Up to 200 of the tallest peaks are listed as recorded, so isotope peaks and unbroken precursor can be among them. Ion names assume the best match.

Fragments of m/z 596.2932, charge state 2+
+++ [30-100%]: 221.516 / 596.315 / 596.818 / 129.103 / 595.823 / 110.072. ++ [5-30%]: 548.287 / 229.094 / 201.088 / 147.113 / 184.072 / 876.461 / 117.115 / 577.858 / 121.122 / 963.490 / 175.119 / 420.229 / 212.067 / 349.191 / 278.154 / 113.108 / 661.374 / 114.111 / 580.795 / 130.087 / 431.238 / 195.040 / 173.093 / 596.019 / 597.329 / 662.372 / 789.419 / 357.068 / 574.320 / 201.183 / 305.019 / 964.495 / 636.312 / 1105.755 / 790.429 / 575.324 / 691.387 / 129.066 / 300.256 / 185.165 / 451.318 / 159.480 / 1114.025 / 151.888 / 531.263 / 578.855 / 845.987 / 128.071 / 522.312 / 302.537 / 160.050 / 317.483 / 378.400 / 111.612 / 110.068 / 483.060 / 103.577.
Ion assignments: 129.103 [y1-H2O], 130.087 [y1-NH3], 147.113 [y1], 212.067 [b2-NH3], 229.094 [b2], 278.154 [y2], 349.191 [y3], 420.229 [y4], 531.263 [y5-NH3], 548.287 [y5], 661.374 [y6], 662.372 [y6 isotope], 876.461 [y8], 963.490 [y9], 964.495 [y9 isotope]
Suggested sequence: NNSSQIQAAMK
Confidence: 99%
PTMs: none | Molecular formula: C47H82N16O18S | Calculated monoisotopic mass: 1190.5714 Da | Precursor error: +0.4 ppm | Bonds covered: 8 of 10 | Protein match: Mitochondrial import receptor subunit TOM70 (TOMM70, O94826) | Position in protein: 453-463

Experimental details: The sample was prepared from Homo sapiens. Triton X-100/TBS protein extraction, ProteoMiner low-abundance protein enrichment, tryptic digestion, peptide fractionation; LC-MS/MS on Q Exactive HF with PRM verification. Sample conditions: material: kidney tissue; method: LC-MS/MS, Q Exactive HF. Precursor fragmentation: HCD.